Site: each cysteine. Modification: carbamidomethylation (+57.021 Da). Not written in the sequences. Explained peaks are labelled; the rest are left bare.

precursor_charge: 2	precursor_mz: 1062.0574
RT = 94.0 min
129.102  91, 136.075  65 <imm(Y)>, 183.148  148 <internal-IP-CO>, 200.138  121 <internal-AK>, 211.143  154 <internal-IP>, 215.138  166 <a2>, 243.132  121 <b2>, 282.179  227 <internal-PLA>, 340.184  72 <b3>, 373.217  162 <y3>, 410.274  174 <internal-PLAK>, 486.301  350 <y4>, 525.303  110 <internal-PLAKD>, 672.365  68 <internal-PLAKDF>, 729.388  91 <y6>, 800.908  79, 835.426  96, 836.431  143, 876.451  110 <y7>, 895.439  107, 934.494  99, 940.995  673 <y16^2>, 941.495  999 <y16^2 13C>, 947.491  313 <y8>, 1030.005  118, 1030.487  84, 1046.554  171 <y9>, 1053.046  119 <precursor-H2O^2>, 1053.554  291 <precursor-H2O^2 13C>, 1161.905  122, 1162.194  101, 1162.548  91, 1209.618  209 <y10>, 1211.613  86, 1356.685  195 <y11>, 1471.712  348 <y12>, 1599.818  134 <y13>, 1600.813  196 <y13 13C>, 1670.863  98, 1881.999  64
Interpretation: EIPLAKDFYVAFQDLPTR
Probability correct: 99%
Mods: none
Theoretical neutral mass: 2122.1099 Da
Bond coverage: 12 of 17
Precursor neutral mass: 2122.100 Da
Residues the ladder does not order: E1-I2, L4-A5, Q13-D14, P16-R18

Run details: Source species: Homo sapiens. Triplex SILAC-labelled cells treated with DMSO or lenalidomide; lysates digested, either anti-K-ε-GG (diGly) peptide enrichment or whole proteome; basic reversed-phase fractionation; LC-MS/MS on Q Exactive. The sample: extract: whole proteome; method: triplex SILAC (light/medium/heavy), basic reversed-phase fractionation, Q Exactive; silac mix: light lenalidomide 1 uM, medium lenalidomide 10 uM, heavy DMSO; fraction: 23. Proteins were subjected to digestion with trypsin. The method of fragmentation was HCD.